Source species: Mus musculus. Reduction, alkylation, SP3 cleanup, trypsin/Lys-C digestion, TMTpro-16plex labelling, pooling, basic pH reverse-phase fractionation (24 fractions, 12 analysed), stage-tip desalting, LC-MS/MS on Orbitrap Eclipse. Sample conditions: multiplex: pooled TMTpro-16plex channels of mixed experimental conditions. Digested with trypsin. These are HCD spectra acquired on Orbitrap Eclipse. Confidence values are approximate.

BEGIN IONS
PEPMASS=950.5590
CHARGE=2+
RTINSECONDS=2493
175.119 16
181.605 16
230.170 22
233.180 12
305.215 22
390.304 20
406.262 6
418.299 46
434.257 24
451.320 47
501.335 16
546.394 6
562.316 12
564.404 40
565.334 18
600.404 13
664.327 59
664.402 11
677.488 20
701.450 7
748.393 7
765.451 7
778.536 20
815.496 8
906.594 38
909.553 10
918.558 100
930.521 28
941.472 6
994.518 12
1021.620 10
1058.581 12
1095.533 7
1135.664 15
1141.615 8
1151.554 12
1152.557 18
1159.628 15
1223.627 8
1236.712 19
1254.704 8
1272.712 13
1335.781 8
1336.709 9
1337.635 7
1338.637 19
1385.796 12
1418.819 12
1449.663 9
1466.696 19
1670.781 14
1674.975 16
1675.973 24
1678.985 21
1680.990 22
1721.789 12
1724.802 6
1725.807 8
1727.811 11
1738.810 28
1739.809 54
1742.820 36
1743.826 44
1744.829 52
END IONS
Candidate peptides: {"[+304.2071]-LM[+15.9949]VTNDGATILK[+304.2071]": 0.99}
Error: +2.0 ppm
Matched intensity: 49%
Species: Mus musculus
Specificity: one end was not made by the enzyme
Marked peaks: {"918.558": "p-CH4SO^2", "451.320": "y1", "418.299": "b1", "564.404": "y2", "906.594": "y6", "930.521": "b6-CH4SO", "305.215": "whole tag", "677.488": "y3", "390.304": "a1", "778.536": "y4", "1236.712": "y9", "565.334": "b2", "501.335": "b2-CH4SO", "1135.664": "y8", "1159.628": "b9-CH4SO", "1272.712": "b10-CH4SO", "600.404": "b3-CH4SO", "1418.819": "y11-CH4SO", "1385.796": "b11-CH4SO", "1058.581": "b8-CH4SO", "994.518": "b6", "664.402": "b3", "1021.620": "y7", "1336.709": "b10", "1335.781": "y10", "815.496": "b5-CH4SO", "1223.627": "b9", "701.450": "b4-CH4SO", "765.451": "b4", "546.394": "y2-H2O"}